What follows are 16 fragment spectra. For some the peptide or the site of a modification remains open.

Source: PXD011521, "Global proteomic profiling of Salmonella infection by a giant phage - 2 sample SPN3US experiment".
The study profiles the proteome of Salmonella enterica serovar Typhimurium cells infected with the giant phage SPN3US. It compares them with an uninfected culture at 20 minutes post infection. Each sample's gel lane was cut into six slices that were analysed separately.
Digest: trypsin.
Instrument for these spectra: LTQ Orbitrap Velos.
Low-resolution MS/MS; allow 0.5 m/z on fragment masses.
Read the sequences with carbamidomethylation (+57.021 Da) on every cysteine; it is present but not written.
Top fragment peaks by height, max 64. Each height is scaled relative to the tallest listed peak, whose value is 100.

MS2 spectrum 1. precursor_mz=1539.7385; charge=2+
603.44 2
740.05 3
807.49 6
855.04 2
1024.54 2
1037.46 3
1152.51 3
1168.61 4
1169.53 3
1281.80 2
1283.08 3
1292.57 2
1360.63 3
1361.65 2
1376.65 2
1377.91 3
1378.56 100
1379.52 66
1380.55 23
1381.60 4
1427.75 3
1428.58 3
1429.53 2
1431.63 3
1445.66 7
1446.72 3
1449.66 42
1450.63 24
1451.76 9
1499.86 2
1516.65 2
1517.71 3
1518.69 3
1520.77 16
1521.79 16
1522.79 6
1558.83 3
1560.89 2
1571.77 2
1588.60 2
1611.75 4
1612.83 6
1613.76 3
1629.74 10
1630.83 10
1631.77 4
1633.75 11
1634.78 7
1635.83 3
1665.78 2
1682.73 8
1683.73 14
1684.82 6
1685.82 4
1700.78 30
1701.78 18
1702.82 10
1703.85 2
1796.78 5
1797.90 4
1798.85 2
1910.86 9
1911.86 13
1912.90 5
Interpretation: AIYDSAYASLINYLAAPEETDGFDDLIK
Estimated confidence: strong, 90%
Runners-up: none
Mods: none
Intensity explained: 78%
Labelled peaks: y7 (807.49), y10 +ETD (1152.51), y12 +PE (1378.56), y13 +A (1449.66), y14 +A (1520.77), y15 +L (1633.75), y16 +Y (1796.78), y17 +N (1910.86), b11 (1168.61), b13 +NY (1445.66), b14 +L (1558.83), b15 +A (1629.74), b16 +A (1700.78), b17 +P (1797.90), y12-H2O (1360.63), y13-H2O (1431.63), b10-H2O (1037.46), b13-H2O (1427.75), b15-H2O (1611.75), b15-NH3 (1612.83), b16-H2O (1682.73), b16-NH3 (1683.73), b11 13C (1169.53), y12 13C (1379.52), b13 13C (1446.72), y13 13C (1450.63), y14 13C (1521.79), b15-NH3 13C (1613.76), b15 13C (1630.83), y15 13C (1634.78), b16-NH3 13C (1684.82), b16 13C (1701.78), b17 13C (1798.85)

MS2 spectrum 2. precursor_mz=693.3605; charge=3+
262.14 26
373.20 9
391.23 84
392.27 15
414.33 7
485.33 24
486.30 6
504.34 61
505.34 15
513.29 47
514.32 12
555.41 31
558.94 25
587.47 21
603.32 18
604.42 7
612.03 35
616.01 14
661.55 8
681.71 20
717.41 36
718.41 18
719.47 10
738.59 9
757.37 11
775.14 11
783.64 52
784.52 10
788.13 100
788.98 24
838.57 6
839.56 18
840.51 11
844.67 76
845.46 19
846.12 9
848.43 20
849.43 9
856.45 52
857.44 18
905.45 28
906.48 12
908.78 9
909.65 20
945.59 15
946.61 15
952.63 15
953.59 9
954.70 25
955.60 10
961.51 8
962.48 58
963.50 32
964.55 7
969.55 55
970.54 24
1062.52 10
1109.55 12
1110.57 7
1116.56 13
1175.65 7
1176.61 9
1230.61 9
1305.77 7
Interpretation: VANDLPFVLFGGMNVLESR
Estimated confidence: very strong, 99%
Runners-up: none
Mods: none
Intensity explained: 81%
Labelled peaks: y2 +SR (262.14), y3 +E (391.23), y4 +L (504.34), y5 +V (603.32), y6 +N (717.41), y7 +M (848.43), y8 +G (905.45), y9 +G (962.48), y10 +F (1109.55), y10++ (555.41), y11++ +L (612.03), y12++ +V (661.55), y14++ +PF (783.64), y17++ +NDL (954.70), b5 (513.29), b7 +PF (757.37), b8 +V (856.45), b9 +L (969.55), b10 +F (1116.56), b10++ (558.94), b11++ +G (587.47), b12 +G (1230.61), b12++ (616.01), b14++ +MN (738.59), b15++ +V (788.13), b16++ +L (844.67), b18++ +ES (952.63), y3-H2O (373.20), b8-H2O (838.57), b9++ or a5 (485.33), y3 13C (392.27), y4 13C (505.34), b5 13C (514.32), y5 13C (604.42), y6 13C (718.41), y7 13C (849.43), b8 13C (857.44), y8 13C (906.48), y9 13C (963.50), b9 13C (970.54), y10 13C (1110.57)

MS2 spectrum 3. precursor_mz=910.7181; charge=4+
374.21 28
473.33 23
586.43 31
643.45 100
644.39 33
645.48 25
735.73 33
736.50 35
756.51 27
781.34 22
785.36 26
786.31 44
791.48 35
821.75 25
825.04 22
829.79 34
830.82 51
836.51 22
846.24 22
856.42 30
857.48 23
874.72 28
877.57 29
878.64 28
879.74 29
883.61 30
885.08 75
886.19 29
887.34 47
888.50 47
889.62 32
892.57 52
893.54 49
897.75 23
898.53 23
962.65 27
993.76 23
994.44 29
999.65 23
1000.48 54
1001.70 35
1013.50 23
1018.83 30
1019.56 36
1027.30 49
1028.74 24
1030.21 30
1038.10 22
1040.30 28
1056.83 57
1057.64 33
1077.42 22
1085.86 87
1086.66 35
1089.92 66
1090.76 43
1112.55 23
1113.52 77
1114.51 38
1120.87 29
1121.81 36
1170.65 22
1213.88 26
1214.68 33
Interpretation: VACADGALEIITGQAGDDITVQGSQLAQTLGLVAGAR
Estimated confidence: strong, 90%
Runners-up: none
Mods: only the fixed ones
Intensity explained: 33%
Labelled peaks: y4 (374.21), y5 +V (473.33), y6 +L (586.43), y7 +G (643.45), y8 +L (756.51), y11 +AQT (1056.83), y20++ (999.65), y22++ +GD (1085.86), y25++ +GQA (1213.88), b9 (887.34), b10 +I (1000.48), b11 +I (1113.52), b12 +T (1214.68), b18++ (879.74), y7 13C (644.39), y11 13C (1057.64), b11 13C (1114.51)

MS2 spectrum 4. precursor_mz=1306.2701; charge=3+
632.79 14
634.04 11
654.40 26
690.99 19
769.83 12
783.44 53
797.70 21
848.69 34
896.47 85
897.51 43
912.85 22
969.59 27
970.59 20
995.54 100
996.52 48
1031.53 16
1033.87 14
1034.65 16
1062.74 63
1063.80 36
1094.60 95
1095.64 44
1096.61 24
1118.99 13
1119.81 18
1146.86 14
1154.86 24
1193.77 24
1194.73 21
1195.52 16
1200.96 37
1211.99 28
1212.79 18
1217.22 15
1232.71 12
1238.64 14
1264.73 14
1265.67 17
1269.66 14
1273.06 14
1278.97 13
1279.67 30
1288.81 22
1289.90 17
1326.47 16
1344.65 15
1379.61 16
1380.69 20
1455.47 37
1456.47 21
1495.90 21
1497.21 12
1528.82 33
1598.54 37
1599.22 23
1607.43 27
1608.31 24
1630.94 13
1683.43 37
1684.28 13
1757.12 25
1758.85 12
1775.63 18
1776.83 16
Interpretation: SVNSMGLGMMGGGSLDDALGELETGSADAVVVLENDLHR
Estimated confidence: strong, 90%
Runners-up: none
Mods: none
Intensity explained: 47%
Labelled peaks: y5 (654.40), y6 +E (783.44), y7 +L (896.47), y8 +V (995.54), y9 +V (1094.60), y10 +V (1193.77), y11 +A (1264.73), y16++ (848.69), y18++ +LE (969.59), y20++ +GE (1062.74), y21++ +L (1118.99), y22++ +A (1154.86), y23++ +D (1211.99), y25++ +LD (1326.47), y29++ (1455.47), b15 (1379.61), y24++ or b27++ (1269.66), y8 13C (996.52), y9 13C (1095.64), y10 13C (1194.73)

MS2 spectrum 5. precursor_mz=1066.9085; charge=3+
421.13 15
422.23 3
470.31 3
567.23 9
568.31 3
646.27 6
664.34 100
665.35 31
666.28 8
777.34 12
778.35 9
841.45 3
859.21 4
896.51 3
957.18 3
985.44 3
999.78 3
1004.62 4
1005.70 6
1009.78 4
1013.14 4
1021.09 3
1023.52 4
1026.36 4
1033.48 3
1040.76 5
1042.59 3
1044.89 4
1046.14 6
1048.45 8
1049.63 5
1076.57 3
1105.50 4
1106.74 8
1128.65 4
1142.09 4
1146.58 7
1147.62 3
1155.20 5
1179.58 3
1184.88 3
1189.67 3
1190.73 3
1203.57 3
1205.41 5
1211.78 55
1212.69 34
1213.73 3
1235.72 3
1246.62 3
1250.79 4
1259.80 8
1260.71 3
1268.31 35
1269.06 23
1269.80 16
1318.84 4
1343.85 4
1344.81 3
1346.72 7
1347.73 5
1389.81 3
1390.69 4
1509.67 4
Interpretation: YGLPEVTVSSLSLYTSAILEANLLPPPEPK
Estimated confidence: strong, 90%
Runners-up: none
Mods: none
Intensity explained: 52%
Labelled peaks: y4 (470.31), y5 +P (567.23), y6 +P (664.34), y7 +L (777.34), y9 +NL (1004.62), b10 (1033.48), b11 +L (1146.58), b13 +SL (1346.72), b14 +Y (1509.67), b22++ (1155.20), b23++ +L (1211.78), b24++ +L (1268.31), b8-H2O (841.45), b11-H2O (1128.65), y5 13C (568.31), y6 13C (665.35), b11 13C (1147.62), b13 13C (1347.73)

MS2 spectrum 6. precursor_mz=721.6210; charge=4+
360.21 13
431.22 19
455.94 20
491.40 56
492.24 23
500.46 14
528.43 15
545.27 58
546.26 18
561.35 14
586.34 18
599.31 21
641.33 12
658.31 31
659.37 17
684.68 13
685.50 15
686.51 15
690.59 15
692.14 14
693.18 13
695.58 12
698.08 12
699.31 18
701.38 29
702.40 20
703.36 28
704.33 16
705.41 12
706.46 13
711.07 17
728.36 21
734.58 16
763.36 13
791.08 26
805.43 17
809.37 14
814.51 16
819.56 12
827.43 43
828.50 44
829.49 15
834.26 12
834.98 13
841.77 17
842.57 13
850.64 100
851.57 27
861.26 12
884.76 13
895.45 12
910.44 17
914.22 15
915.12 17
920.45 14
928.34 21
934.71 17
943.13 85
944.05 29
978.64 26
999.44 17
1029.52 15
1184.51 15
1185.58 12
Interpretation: LVEEGAEVTAGQPVLELDLDFLNANAR
Estimated confidence: very strong, 99%
Runners-up: none
Mods: none
Intensity explained: 43%
Labelled peaks: y3 +NAR (360.21), y4 +A (431.22), y5 +N (545.27), y6 +L (658.31), y7 +F (805.43), y8 +D (920.45), y15++ (850.64), y17++ +GQ (943.13), y18++ +A (978.64), y19++ +T (1029.52), b6 (599.31), b7 +E (728.36), b8 +V (827.43), b10 +TA (999.44), b12 +GQ (1184.51), b8-H2O (809.37), b9-H2O (910.44), b13++ or y6-NH3 (641.33), y5 13C (546.26), y6 13C (659.37), b12 13C (1185.58)

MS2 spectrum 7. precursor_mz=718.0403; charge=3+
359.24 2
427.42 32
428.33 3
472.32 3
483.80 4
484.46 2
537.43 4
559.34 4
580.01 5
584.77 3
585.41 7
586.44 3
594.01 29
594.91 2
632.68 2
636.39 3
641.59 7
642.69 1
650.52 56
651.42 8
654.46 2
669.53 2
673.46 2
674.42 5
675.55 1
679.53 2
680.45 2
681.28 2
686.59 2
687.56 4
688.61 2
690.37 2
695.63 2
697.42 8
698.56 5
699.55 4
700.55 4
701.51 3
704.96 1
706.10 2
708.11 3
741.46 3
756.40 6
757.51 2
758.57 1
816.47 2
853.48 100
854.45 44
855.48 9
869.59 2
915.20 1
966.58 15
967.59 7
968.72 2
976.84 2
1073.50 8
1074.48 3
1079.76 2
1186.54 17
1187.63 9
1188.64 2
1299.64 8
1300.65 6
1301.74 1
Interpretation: SLTEQGVTQEIIPPYYSVK
Estimated confidence: strong, 90%
Runners-up: none
Mods: none
Intensity explained: 74%
Labelled peaks: y6 (756.40), y7 +P (853.48), y7++ (427.42), y8 +I (966.58), y8++ (483.80), b5 (559.34), b10 (1073.50), b10++ (537.43), b11 +I (1186.54), b11++ (594.01), b12 +I (1299.64), b12++ (650.52), b7-H2O (697.42), b11-H2O++ (584.77), b7-H2O 13C (698.56), y6 13C (757.51), y7 13C (854.45), b10 13C (1074.48), b11 13C (1187.63), b12 13C (1300.65)

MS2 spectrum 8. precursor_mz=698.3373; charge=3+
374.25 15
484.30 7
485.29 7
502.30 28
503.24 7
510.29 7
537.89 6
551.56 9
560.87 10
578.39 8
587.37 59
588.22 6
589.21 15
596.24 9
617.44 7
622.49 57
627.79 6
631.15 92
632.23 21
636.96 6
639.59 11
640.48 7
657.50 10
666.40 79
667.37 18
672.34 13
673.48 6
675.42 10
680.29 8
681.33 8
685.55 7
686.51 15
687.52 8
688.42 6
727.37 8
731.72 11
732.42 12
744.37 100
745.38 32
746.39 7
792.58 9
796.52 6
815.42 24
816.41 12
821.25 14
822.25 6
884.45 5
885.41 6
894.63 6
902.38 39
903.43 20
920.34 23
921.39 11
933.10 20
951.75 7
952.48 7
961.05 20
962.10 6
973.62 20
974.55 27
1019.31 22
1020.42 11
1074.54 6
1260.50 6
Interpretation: (ac)-M(ox)RENAEMALSSAIGEQVAK
Estimated confidence: strong, 90%
Runners-up: (ac)-MRENAEM(ox)ALSSAIGEQVAK - very weak, 5%
Positional isomers that this scan does not fully resolve.
Mods: acetylation on the N-terminus and oxidation on M1
Intensity explained: 45%
Labelled peaks (top candidate): y7 (744.37), y8 +A (815.42), y9 +S (902.38), y12++ +ALS (587.37), y18++ (952.48), b4 (589.21), b7 +AEM (920.34), b10++ +ALS (596.24), b11++ +S (639.59), b12++ +A (675.42), b13++ +I (731.72), y7-NH3 (727.37), y9-H2O (884.45), y9-NH3 (885.41), y12-H2O++ (578.39), b11-H2O (1260.50), b12-H2O++ (666.40), y7 13C (745.38), y8 13C (816.41), y9 13C (903.43), b7 13C (921.39)

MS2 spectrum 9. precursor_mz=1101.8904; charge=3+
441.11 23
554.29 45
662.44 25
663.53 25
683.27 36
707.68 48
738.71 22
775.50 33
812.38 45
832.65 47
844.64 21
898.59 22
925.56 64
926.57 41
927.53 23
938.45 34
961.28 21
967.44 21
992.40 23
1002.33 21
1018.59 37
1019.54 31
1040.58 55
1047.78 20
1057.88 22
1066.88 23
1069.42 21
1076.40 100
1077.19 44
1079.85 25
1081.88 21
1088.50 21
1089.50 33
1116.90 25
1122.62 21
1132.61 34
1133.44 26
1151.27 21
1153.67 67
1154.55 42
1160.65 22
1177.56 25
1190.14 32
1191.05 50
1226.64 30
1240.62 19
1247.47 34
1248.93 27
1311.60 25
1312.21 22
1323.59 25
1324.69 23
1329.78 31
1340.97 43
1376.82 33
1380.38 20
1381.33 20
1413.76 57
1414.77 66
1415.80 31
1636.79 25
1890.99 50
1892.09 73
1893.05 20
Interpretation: (pyro)-QVDDLEELDIGIQAIAAIPVGAAGEGIGESDVR
Estimated confidence: moderate, 65%
Runners-up: (pyro)-QVDDLEELDLGIQAIAAIPVGAAGEGIGESDVR - very weak, 35%
I/L variants: identical fragment masses.
Labelled peaks (top candidate): y6 (662.44), y7 +I (775.50), y8 +G (832.65), y10 +GE (1018.59), y11 +A (1089.50), y12 +A (1160.65), y15 +PVG (1413.76), y15++ (707.68), y22++ (1047.78), y23++ +G (1076.40), y24++ +I (1132.61), y25++ +D (1190.14), y27++ +EL (1311.60), b4 (441.11), b5 +L (554.29), b6 +E (683.27), b7 +E (812.38), b8 +L (925.56), b9 +D (1040.58), b10 +I (1153.67), b12 +GI (1323.59), b18 (1890.99), b29++ (1414.77), b8 13C (926.57), b10 13C (1154.55), b12 13C (1324.69)

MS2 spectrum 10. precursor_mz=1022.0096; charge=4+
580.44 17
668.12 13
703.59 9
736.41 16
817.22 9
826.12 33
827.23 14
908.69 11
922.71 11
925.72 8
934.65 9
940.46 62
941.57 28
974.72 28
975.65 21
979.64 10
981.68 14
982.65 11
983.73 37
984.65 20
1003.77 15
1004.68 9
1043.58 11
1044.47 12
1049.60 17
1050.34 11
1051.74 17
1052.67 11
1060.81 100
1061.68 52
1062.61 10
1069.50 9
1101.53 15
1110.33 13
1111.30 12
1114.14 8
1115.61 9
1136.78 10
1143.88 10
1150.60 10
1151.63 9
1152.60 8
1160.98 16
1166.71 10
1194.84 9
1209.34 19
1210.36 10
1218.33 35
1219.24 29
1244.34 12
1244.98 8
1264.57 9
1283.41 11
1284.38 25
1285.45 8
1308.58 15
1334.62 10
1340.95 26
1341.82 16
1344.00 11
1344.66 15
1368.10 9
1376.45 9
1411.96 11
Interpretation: HSGQTWSGVPIIAANMDTVGTFEMAQALAGFDILTAVHK
Estimated confidence: strong, 90%
Runners-up: none
Mods: none
Intensity explained: 41%
Labelled peaks: y9 (1043.58), y18++ (981.68), y20++ +GT (1060.81), y21++ +V (1110.33), y22++ +T (1160.98), y23++ +D (1218.33), y25++ +NM (1340.95), y26++ +A (1376.45), y27++ +A (1411.96), b9 (940.46), b11 +PI (1150.60), b13 +IA (1334.62), b14++ +A (703.59), b16++ +NM (826.12), b19++ +DTV (983.73), b13++ or y6 (668.12), b9 13C (941.57), b11 13C (1151.63)

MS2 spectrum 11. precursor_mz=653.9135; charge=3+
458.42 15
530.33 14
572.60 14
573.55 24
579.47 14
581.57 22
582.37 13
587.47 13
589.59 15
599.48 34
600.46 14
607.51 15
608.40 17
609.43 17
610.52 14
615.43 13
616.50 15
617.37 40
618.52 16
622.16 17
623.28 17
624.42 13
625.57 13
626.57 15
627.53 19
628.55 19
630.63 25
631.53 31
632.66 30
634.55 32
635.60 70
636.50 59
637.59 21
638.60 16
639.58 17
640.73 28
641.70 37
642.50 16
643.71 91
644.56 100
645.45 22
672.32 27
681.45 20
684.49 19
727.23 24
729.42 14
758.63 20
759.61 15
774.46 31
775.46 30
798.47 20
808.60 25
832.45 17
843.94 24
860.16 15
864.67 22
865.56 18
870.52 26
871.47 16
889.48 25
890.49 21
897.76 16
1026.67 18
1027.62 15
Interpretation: SDAPDLGAAGGMGGMGGM(ox)GGMM(ox)
Estimated confidence: moderate, 70%
Runners-up: SDAPDLGAAGGMGGMGGM(ox)GGM(ox)M - very weak, 10%
Positional isomers that this scan does not fully resolve.
Labelled peaks (top candidate): y6 (615.43), y7 +G (672.32), y9 +GM (860.16), b6 (599.48), b9 +GAA (798.47), b14++ (579.47), b20++ (832.45), b6 13C (600.46)

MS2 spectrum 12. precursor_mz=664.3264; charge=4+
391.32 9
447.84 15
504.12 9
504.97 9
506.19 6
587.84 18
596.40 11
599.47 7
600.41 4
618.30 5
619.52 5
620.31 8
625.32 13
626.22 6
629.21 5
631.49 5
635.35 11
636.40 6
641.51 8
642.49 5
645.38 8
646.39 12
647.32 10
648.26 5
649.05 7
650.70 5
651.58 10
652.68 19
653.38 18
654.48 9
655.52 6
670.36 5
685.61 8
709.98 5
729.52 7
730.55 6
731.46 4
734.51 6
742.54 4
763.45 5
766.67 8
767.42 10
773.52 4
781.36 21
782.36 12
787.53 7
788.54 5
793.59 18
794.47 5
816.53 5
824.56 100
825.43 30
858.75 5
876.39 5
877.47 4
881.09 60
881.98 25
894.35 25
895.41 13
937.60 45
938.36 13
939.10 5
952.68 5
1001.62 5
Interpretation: YLGTAFQLIDDLLDYSADGEHLGK
Estimated confidence: strong, 90%
Runners-up: none
Mods: none
Intensity explained: 53%
Labelled peaks: y11++ (596.40), y12++ +L (652.68), y15++ +DDL (824.56), y16++ +I (881.09), y16+++ (587.84), y17++ +L (937.60), y18++ +Q (1001.62), y22+++ (793.59), b6 (653.38), b7 +Q (781.36), b8 +L (894.35), b6-H2O (635.35), b7-H2O (763.45), a6 or y17+++ (625.32), b6 13C (654.48), b7 13C (782.36), b8 13C (895.41)

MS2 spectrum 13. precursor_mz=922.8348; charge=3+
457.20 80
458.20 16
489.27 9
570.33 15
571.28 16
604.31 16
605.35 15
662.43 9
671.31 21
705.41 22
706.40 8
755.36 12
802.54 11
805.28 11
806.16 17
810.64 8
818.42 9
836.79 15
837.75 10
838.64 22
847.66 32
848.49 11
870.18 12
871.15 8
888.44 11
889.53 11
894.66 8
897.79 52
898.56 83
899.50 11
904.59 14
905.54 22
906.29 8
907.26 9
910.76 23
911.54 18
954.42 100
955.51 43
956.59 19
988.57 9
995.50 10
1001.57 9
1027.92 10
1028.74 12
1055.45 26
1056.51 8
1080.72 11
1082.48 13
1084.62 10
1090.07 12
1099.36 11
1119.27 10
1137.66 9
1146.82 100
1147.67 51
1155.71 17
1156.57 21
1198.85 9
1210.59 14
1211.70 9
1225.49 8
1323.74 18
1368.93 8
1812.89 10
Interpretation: FGLPGVSGPVSLVIWTTTPWTLPANR
Estimated confidence: strong, 90%
Runners-up: none
Mods: none
Intensity explained: 49%
Labelled peaks: y4 (457.20), y5 +L (570.33), y6 +T (671.31), y8 +PW (954.42), y9 +T (1055.45), y10 +T (1156.57), y23++ (1225.49), b6 (571.28), b13 (1210.59), b14 +I (1323.74), b14++ (662.43), b15++ +W (755.36), b16++ +T (806.16), b18 +TT (1812.89), b18++ (907.26), b21++ +PWT (1099.36), b22++ +L (1155.71), b17-H2O++ (847.66), b18-H2O++ (897.79), b22-H2O++ (1146.82), y4 13C (458.20), y9 13C (1056.51), b13 13C (1211.70)

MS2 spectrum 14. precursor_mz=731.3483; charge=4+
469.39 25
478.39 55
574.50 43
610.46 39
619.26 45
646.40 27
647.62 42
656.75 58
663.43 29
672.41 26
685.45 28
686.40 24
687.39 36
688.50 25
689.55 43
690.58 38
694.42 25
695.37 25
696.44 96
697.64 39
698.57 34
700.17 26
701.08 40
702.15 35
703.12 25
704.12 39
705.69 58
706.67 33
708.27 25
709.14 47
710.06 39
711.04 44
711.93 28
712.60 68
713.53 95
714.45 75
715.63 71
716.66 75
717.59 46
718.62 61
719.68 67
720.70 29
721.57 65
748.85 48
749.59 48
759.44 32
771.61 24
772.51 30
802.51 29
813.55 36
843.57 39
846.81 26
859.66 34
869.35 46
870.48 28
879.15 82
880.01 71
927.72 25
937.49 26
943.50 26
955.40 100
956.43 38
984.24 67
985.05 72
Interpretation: FHDIPGM(ox)EYLCYSQPLPVSDATPLR
Estimated confidence: strong, 90%
Runners-up: none
Mods: oxidation on M7
Intensity explained: 12%
Labelled peaks: y6 (672.41), y7 +S (759.44), y9 +PV (955.40), y12++ +QPL (647.62), b8 (943.50), y9-H2O (937.49), b10++ or b5 (610.46), y9 13C (956.43)

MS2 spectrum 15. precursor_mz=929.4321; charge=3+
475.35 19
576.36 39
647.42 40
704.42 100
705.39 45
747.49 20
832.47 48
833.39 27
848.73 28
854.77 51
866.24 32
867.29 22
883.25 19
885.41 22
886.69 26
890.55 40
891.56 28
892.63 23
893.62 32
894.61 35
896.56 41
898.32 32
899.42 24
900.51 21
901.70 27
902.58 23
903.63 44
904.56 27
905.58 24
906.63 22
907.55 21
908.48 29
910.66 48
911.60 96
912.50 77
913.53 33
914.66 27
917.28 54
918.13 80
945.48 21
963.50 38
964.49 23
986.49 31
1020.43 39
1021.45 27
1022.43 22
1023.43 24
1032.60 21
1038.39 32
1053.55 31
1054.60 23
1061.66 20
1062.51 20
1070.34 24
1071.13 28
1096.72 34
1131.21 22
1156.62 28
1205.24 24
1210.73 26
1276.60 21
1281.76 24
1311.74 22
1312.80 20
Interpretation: WM(ox)M(ox)DQSNIGSGATVAELMQGATNTLK
Estimated confidence: strong, 90%
Runners-up: none
Mods: oxidation on M2 and oxidation on M3
Intensity explained: 30%
Labelled peaks: y4 (475.35), y5 +T (576.36), y6 +A (647.42), y7 +G (704.42), y8 +Q (832.47), y9 +M (963.50), y12 +AEL (1276.60), b8 (1038.39), b22++ (1156.62), y9-H2O (945.48), b8-H2O (1020.43), b17-H2O++ (903.63), b20-H2O++ (1061.66), b25-H2O++ (1311.74), y7 13C (705.39), y8 13C (833.39), y9 13C (964.49), b8-H2O 13C (1021.45)

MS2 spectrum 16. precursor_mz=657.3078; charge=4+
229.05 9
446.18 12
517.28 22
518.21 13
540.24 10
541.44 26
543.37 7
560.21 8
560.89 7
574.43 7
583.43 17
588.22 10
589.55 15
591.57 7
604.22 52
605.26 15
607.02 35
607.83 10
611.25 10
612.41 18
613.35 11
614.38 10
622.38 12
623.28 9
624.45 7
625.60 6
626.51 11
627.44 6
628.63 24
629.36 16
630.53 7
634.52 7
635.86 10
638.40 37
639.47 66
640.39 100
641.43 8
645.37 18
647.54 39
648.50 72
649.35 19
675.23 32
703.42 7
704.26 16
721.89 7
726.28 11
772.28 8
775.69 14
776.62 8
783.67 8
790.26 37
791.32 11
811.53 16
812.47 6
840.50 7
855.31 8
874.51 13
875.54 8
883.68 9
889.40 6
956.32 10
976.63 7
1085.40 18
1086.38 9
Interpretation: LM(ox)EIAQQQHAQQQAGSADASANNAK
Estimated confidence: strong, 90%
Runners-up: none
Mods: oxidation on M2
Intensity explained: 24%
Labelled peaks: y4 (446.18), y5 +A (517.28), y6 +S (604.22), y7 +A (675.23), y8 +D (790.26), b5 (574.43), b13++ (775.69), b14++ +A (811.53), b16++ +GS (883.68), b18++ +AD (976.63), y8-H2O (772.28), y15-H2O++ (721.89), b16-H2O++ (874.51), y6 13C (605.26), y8 13C (791.32)